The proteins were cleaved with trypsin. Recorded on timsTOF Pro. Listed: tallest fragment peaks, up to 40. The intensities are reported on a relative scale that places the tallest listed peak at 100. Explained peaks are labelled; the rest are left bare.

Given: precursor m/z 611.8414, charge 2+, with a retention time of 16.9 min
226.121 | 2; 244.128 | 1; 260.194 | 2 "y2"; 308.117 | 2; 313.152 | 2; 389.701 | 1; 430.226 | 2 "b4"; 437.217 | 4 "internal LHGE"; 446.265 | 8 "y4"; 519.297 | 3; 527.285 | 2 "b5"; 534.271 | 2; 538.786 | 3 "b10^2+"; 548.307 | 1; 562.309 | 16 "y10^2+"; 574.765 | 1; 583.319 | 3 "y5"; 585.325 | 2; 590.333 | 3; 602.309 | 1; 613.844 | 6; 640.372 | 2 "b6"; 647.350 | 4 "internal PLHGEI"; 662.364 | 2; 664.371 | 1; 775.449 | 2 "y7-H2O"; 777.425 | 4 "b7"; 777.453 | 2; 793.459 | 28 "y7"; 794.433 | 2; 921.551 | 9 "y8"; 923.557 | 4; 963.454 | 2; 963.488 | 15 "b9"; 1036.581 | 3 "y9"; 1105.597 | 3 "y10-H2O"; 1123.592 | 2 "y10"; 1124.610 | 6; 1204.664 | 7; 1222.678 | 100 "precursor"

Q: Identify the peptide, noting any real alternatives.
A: VSDKPLHGEIK - 99%

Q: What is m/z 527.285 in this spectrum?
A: The ion b5 accounts for m/z 527.285: the first 5 residues (VSDKP), charge 1+.

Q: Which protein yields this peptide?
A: AMP nucleosidase (amn, A0A0H3C461), residues 426 to 436.